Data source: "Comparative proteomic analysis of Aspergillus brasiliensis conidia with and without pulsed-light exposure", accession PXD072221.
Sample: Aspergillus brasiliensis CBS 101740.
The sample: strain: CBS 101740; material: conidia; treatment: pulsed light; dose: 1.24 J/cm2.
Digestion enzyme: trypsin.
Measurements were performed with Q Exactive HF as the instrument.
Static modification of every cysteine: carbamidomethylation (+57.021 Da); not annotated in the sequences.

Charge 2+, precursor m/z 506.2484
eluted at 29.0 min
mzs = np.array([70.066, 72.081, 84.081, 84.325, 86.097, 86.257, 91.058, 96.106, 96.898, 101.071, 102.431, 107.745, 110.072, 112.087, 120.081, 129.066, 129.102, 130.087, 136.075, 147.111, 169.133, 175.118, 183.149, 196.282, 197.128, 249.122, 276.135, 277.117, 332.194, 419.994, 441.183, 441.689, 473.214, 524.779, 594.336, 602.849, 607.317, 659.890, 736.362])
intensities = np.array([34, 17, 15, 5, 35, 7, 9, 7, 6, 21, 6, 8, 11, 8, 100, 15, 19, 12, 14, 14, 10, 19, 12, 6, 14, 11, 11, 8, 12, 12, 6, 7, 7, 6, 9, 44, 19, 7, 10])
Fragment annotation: 147.111 is y1, 332.194 is y3, 607.317 is y5, 736.362 is y6, 129.066 is b2, 276.135 is b3, 129.102 is y1-H2O, 130.087 is y1-NH3, 101.071 is a2, 84.081 is Imm-K-NH3, 120.081 is Imm-F
Peptide call: GAFEFQGQK [99%]
PTMs: none
Elemental formula: C46H66N12O14
Precursor error: +0.1 ppm
Share of listed intensity explained: 42%
Backbone bonds with an ion: 5 of 8
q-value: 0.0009
Organism: Aspergillus brasiliensis
Measured neutral mass: 1010.482 Da
Order not fixed by the main ion series: G1-A2, F5-Q6, G7-Q8